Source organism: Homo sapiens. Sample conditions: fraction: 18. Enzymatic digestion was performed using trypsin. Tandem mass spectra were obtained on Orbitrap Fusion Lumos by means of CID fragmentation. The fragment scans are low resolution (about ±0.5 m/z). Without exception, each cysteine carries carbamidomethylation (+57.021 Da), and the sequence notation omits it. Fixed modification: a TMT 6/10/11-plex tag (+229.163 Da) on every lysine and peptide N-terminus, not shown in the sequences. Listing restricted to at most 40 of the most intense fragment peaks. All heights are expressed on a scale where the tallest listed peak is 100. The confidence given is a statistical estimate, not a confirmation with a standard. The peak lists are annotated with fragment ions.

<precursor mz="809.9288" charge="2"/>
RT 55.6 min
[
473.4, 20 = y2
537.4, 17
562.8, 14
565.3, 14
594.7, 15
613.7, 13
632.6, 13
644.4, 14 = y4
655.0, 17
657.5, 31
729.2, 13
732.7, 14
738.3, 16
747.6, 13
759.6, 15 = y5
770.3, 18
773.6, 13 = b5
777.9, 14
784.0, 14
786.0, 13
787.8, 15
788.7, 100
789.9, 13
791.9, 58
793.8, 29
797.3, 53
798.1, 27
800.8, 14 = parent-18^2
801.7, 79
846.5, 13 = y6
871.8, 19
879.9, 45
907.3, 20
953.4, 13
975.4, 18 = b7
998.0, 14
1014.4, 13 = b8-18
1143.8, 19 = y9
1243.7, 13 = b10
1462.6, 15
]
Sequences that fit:
* DMPLSSDGNPK: 0.99
PTMs: only the fixed ones; Molecular formula: C63[13C]8H117N15[15N]2O23S; Intensity explained: 17%